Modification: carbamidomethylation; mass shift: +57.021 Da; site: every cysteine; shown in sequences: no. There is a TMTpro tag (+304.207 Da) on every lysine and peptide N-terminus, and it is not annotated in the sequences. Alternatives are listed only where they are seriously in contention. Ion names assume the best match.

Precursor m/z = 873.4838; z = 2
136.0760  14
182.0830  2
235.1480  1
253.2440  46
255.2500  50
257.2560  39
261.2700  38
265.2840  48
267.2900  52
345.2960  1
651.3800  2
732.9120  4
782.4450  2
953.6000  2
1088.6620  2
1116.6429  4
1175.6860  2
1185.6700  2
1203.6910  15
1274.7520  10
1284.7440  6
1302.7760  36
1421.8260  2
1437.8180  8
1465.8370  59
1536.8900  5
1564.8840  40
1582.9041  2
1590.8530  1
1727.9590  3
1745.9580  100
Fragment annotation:
- 136.0760: imm Y
- 182.0830: y1
- 953.6000: b3
- 1116.6429: b4
- 1185.6700: b5-H2O
- 1203.6910: b5
- 1284.7440: b6-H2O
- 1302.7760: b6
- 1465.8370: b7
- 1564.8840: b8
Match: KESYSVYVY
Match confidence: near certain
Modifications: only the fixed ones
Molecular formula: C70[13C]14H126N12[15N]4O23
Precursor error: -0.1 ppm
Cleavages seen: 6 of 8
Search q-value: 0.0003
Measured neutral mass: 1744.953 Da
Peptide ends: one end was not made by the enzyme
Stretches of unproven order: K1-S3

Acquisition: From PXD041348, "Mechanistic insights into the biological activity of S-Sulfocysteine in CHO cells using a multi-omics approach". Sampled organism(s): Cricetulus griseus. The sample: run type: fraction series; strain: CHO-K1 GS; material: cells; extract: tryptic peptides, high pH reversed-phase fraction; fraction: fraction 3. Digested with trypsin. Instrument = timsTOF Pro.